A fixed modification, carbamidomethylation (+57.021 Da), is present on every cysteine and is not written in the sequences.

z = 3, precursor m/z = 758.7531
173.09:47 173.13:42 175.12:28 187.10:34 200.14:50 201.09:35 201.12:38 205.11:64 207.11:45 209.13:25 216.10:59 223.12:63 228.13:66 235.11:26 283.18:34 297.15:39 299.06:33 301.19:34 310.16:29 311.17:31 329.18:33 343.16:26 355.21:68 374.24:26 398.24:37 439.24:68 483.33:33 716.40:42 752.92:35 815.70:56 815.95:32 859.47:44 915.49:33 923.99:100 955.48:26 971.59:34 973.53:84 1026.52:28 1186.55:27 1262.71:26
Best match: AGSLVENVEIQYKNKQVGGIK
P(correct): 90%
Matched intensity: 38%; Bond coverage: 9 of 20; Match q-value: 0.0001; Organism: Drosophila melanogaster
Fragment annotation:
m/z 923.99: y16^2
m/z 973.53: y17^2
m/z 228.13: GGI internal
m/z 216.10: b3
m/z 859.47: y15^2
m/z 752.92: y13^2
m/z 301.19: y6^2
m/z 971.59: y9
m/z 915.49: y16-17^2
m/z 329.18: b4
m/z 311.17: b4-18
m/z 343.16: VEN internal
m/z 374.24: y4
m/z 1262.71: y11

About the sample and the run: Biological source: Drosophila melanogaster. Proteolysis: trypsin. Run on Orbitrap Eclipse, fragmented with HCD.